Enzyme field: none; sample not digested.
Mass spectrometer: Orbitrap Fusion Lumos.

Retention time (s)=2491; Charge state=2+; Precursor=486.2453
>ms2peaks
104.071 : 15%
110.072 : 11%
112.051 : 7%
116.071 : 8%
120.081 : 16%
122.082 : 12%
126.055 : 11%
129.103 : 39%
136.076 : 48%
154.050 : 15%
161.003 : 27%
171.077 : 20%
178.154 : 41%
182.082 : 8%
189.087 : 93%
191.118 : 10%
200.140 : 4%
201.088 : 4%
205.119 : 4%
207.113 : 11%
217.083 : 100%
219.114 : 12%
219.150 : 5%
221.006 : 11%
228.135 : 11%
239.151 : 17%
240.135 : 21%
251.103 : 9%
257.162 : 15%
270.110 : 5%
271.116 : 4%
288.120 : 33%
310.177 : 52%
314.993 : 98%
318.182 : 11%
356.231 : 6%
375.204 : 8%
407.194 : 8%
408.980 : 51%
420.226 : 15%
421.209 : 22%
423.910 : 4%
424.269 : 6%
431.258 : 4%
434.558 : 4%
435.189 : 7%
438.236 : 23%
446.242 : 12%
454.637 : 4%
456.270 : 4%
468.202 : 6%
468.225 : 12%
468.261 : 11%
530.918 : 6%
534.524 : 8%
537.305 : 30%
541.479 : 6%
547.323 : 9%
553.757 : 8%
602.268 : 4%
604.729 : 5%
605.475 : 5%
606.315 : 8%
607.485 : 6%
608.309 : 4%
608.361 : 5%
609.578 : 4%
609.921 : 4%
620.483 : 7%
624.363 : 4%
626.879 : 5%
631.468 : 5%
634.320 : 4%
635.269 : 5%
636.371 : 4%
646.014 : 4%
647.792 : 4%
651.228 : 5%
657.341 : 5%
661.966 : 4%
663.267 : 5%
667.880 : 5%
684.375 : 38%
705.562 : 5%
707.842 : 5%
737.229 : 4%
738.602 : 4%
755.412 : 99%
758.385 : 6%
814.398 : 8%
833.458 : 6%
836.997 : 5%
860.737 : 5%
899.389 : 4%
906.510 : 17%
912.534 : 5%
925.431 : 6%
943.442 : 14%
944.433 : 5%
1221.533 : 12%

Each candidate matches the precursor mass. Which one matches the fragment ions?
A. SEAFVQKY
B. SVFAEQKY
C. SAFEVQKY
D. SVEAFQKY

A fits best. Ion matches (b and y): 9 for A, 3 for B, 5 for C and 3 for D.

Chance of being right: 99%
Assigned peaks: 120.081 imm. F, 136.076 imm. Y, 182.082 y1, 189.087 a2, 217.083 b2, 270.110 b3-18, 288.120 b3, 310.177 y2, 318.182 AFV internal, 356.231 VQK internal, 375.204 FVQ internal, 407.194 a4, 420.226 y3-18, 421.209 y3-17, 435.189 b4, 438.236 y3, 446.242 AFVQ internal, 537.305 y4, 684.375 y5, 755.412 y6